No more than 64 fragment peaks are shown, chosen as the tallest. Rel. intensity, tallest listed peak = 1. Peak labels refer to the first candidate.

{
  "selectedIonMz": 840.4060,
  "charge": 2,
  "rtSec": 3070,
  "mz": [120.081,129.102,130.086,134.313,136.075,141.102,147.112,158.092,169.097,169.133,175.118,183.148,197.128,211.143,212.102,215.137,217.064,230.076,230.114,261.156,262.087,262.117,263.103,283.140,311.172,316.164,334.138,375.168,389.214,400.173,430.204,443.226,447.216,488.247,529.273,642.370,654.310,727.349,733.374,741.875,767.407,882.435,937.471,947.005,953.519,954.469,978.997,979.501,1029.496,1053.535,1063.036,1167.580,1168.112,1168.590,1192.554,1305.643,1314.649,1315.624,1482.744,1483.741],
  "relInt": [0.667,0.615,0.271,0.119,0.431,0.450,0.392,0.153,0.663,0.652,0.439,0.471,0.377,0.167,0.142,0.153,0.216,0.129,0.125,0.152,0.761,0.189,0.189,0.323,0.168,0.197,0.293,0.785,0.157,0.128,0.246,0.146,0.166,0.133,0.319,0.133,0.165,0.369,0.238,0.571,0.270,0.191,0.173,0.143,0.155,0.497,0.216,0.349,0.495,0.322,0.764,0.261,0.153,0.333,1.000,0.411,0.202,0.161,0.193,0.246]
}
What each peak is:
y1 +R	175.12
y5	654.31
y6 +L	767.41
y7 +D	882.44
y8 +F	1029.50
y9 +Y	1192.55
y10 +I	1305.64
b2 +M(+15.99)N	262.09
b3 +L	375.17
b4 +I	488.25
y1-NH3	158.09
b3-CH4SO	311.17
F immonium	120.08
Y immonium	136.08
Call: M(+15.99)NLIYFDLYQSTR
How sure: confident
Modifications: oxidation on M1 | Calculated monoisotopic mass: 1678.8025 Da | Mass error: -3.0 ppm | Share of listed intensity explained: 32% | Bonds covered: 8 of 12 | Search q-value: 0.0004

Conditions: Biological source: Arabidopsis thaliana. The protease here was trypsin. Acquired on Orbitrap Exploris 480 with HCD.